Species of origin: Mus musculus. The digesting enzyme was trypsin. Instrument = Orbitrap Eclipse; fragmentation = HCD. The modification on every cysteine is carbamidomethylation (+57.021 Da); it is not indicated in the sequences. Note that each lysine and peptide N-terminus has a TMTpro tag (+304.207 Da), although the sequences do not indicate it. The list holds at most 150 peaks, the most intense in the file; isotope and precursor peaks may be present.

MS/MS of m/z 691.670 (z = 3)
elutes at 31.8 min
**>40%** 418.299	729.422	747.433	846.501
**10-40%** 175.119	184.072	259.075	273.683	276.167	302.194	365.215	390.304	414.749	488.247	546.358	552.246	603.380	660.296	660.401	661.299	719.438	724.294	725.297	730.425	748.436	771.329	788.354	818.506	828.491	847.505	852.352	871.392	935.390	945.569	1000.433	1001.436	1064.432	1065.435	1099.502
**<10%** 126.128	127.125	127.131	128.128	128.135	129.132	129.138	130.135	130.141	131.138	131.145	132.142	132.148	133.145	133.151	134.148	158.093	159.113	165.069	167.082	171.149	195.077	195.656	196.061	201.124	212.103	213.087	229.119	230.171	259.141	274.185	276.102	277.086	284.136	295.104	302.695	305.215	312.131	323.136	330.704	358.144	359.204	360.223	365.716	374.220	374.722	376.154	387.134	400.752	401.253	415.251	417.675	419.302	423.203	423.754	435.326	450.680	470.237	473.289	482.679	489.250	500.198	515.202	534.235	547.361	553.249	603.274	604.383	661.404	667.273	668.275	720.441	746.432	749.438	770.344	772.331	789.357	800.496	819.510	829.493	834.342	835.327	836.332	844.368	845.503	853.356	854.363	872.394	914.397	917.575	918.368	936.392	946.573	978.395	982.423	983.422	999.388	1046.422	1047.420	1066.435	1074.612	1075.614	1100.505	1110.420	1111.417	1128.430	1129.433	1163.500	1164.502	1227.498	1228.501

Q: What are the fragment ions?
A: 126.128 tag reporter, 127.125 tag reporter, 127.131 tag reporter, 128.128 tag reporter, 128.135 tag reporter, 129.132 tag reporter, 129.138 tag reporter, 130.135 tag reporter, 130.141 tag reporter, 131.138 tag reporter, 131.145 tag reporter, 132.142 tag reporter, 132.148 tag reporter, 133.145 tag reporter, 133.151 tag reporter, 134.148 tag reporter, 158.093 y1-17, 175.119 y1, 201.124 internal VE-28, 212.103 y3(2+), 229.119 internal VE, 259.075 internal EM(ox)-18, 259.141 y2-17, 276.102 internal M(ox)Q, 276.167 y2, 277.086 internal EM(ox), 305.215 cleaved tag, 358.144 internal VEM(ox)-18, 359.204 y3-64, 376.154 internal VEM(ox), 390.304 a1, 417.675 y7-18(2+), 418.299 b1, 419.302 b1 M+1, 423.203 y3, 488.247 y4-64, 489.250 y4-64 M+1, 500.198 y8(2+), 534.235 y4-18, 546.358 b2, 547.361 b2 M+1, 552.246 y4, 553.249 y4 M+1, 603.274 y5-64, 603.380 b3, 604.383 b3 M+1, 660.296 y6-64, 660.401 b4, 661.299 y6-64 M+1, 661.404 b4 M+1, 667.273 y5, 668.275 y5 M+1, 719.438 a5, 720.441 a5 M+1, 724.294 y6, 725.297 y6 M+1, 729.422 b5-18, 730.425 b5-18 M+1, 747.433 b5, 748.436 b5 M+1, 749.438 b5 M+2, 788.354 y7-64, 789.357 y7-64 M+1, 818.506 a6, 819.510 a6 M+1, 828.491 b6-18, 829.493 b6-18 M+1, 834.342 y7-18, 835.327 y7-17, 836.332 y7-17 M+1, 846.501 b6, 847.505 b6 M+1, 852.352 y7, 853.356 y7 M+1, 854.363 y7 M+2, 917.575 a7, 935.390 y8-64, 936.392 y8-64 M+1, 945.569 b7, 946.573 b7 M+1, 999.388 y8, 1064.432 y9-64, 1065.435 y9-64 M+1, 1066.435 y9-64 M+2, 1074.612 b8, 1075.614 b8 M+1, 1110.420 y9-18, 1111.417 y9-18 M+1, 1128.430 y9, 1129.433 y9 M+1, 1163.500 y10-64, 1164.502 y10-64 M+1, 1227.498 y10, 1228.501 y10 M+1

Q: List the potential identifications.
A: IQGGSVVEM(ox)QGDEM(ox)TR 99%

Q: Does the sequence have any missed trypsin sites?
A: Zero.

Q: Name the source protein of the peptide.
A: Isocitrate dehydrogenase [NADP] cytoplasmic (Idh1, O88844), residues 5 to 20.

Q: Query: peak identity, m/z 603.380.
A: m/z 603.380 corresponds to b3, i.e. the first 3 residues (IQG), charge 1+.